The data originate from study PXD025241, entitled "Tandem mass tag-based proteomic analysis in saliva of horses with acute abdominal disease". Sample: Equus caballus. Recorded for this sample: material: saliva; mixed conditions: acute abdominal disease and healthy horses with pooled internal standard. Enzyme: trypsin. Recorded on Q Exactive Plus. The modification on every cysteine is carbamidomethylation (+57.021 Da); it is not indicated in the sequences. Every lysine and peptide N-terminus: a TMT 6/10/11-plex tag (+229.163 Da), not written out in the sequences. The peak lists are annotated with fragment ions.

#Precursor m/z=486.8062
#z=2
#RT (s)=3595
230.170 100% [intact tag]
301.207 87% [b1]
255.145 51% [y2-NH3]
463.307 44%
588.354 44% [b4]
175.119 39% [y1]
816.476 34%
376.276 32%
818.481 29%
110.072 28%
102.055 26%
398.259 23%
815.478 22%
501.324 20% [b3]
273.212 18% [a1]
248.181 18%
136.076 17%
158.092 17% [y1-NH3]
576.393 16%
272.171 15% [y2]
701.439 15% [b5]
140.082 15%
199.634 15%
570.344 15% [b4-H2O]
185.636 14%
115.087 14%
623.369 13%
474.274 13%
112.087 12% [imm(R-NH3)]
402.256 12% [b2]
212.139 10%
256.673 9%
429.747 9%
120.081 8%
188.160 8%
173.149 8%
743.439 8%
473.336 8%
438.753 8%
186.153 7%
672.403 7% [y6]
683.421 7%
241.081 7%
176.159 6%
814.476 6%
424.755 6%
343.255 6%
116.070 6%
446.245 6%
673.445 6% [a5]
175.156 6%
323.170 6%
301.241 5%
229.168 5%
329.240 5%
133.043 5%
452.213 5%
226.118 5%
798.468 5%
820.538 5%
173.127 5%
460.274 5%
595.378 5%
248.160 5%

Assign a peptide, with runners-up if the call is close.
1) ATVSLPR (confident)

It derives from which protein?
Trypsin (P00761, Sus scrofa), residues 109 to 115.

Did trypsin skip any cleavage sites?
Zero.

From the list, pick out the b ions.
b1, b2, b3, b4 and b5.

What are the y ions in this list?
y1, y2 and y6.